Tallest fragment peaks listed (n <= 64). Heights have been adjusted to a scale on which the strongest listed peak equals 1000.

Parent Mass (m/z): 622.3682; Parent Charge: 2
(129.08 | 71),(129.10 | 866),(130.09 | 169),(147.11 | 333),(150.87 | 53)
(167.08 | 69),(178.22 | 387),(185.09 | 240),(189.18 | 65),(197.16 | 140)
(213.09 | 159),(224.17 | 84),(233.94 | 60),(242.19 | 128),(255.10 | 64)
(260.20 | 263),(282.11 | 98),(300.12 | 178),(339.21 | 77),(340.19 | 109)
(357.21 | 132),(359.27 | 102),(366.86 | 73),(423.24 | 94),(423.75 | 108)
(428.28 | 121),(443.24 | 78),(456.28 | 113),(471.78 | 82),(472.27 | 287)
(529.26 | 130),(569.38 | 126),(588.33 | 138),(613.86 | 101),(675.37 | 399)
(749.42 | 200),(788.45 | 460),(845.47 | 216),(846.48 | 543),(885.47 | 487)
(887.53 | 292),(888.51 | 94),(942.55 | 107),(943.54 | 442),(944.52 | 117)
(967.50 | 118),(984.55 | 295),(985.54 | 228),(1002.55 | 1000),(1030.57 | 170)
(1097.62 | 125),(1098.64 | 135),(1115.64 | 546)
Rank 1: KLDVLSNDVLK, probability 0.99
PTMs: none
Elemental formula: C55H98N14O18
Monoisotopic mass: 1242.7184 Da
Share of listed intensity explained: 57%
Bond coverage: 9 of 10
Measured neutral mass: 1242.722 Da
Order not fixed by the main ion series: N7-D8
What each peak is:
(129.08 | 71) "?",(129.10 | 866) "y1-H2O",(130.09 | 169) "y1-NH3",(147.11 | 333) "y1",(150.87 | 53) "?"
(167.08 | 69) "?",(178.22 | 387) "?",(185.09 | 240) "?",(189.18 | 65) "?",(197.16 | 140) "?"
(213.09 | 159) "?",(224.17 | 84) "b2-H2O",(233.94 | 60) "?",(242.19 | 128) "b2",(255.10 | 64) "?"
(260.20 | 263) "y2",(282.11 | 98) "?",(300.12 | 178) "?",(339.21 | 77) "b3-H2O",(340.19 | 109) "b3-NH3"
(357.21 | 132) "b3",(359.27 | 102) "y3",(366.86 | 73) "?",(423.24 | 94) "?",(423.75 | 108) "?"
(428.28 | 121) "?",(443.24 | 78) "b8^2+",(456.28 | 113) "b4",(471.78 | 82) "?",(472.27 | 287) "?"
(529.26 | 130) "?",(569.38 | 126) "?",(588.33 | 138) "y5",(613.86 | 101) "precursor-NH3^2+",(675.37 | 399) "y6"
(749.42 | 200) "?",(788.45 | 460) "y7",(845.47 | 216) "?",(846.48 | 543) "?",(885.47 | 487) "b8"
(887.53 | 292) "y8",(888.51 | 94) "?",(942.55 | 107) "?",(943.54 | 442) "?",(944.52 | 117) "?"
(967.50 | 118) "b9-NH3",(984.55 | 295) "b9",(985.54 | 228) "?",(1002.55 | 1000) "y9",(1030.57 | 170) "?"
(1097.62 | 125) "b10",(1098.64 | 135) "?",(1115.64 | 546) "y10"

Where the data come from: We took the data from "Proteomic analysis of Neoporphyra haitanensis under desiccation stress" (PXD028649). Taxonomy: Pyropia haitanensis. The sample: material: thalli; treatment: hydrated (control). Digestion: trypsin. The instrument was Orbitrap Fusion Lumos, and the fragmentation method was HCD.